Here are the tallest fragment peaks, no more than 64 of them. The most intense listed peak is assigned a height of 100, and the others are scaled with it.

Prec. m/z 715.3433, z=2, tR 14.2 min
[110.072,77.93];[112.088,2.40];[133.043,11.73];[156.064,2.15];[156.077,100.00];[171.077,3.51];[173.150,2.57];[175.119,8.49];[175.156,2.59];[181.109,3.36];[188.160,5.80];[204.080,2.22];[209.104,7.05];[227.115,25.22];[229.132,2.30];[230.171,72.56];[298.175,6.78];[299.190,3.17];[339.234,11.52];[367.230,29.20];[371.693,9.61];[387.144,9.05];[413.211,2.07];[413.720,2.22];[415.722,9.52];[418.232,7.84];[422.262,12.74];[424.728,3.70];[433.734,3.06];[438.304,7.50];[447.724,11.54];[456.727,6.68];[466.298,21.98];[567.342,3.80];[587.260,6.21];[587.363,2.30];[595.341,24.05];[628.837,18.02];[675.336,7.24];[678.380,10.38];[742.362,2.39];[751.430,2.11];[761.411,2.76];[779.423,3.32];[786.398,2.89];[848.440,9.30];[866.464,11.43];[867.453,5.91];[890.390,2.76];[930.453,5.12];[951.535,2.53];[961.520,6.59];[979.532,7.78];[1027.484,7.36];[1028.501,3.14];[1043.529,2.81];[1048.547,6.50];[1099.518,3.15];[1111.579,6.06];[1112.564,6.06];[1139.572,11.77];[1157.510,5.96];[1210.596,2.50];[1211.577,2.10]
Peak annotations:
156.077 y1
110.072 imm. H
230.171 cleaved tag
367.230 b1
227.115 y2
595.341 b3
466.298 b2
1139.572 b8-CH4SO
133.043 imm. C(cam)
339.234 a1
678.380 b4-CH4SO
387.144 y3
438.304 a2
209.104 y2-H2O
456.727 b6-H2O 2+
587.260 y5
930.453 b6
567.342 a3
779.423 b5-CH4SO
1043.529 b7
413.211 b5-H2O 2+
Top hit: [TMT6plex]-HVEM[Oxidation]TSLC[Carbamidomethyl]AH
Estimated confidence: confident
Formula: C56[13C]4H97N16[15N]O19S2
Theoretical neutral mass: 1428.6693 Da
Precursor error: +1.9 ppm
Cleavages seen: 8 of 9
From protein: Collagen alpha-1(XIV) chain (COL14A1, Q05707)
Residues: 929-938
Species: Homo sapiens
Precursor neutral mass: 1428.672 Da
Residues the ladder does not order: M4-T5

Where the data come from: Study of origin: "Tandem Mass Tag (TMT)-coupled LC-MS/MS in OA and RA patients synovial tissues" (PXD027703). Organism(s): Homo sapiens. The proteins had been digested by trypsin. Instrument: Q Exactive; fragmentation: HCD.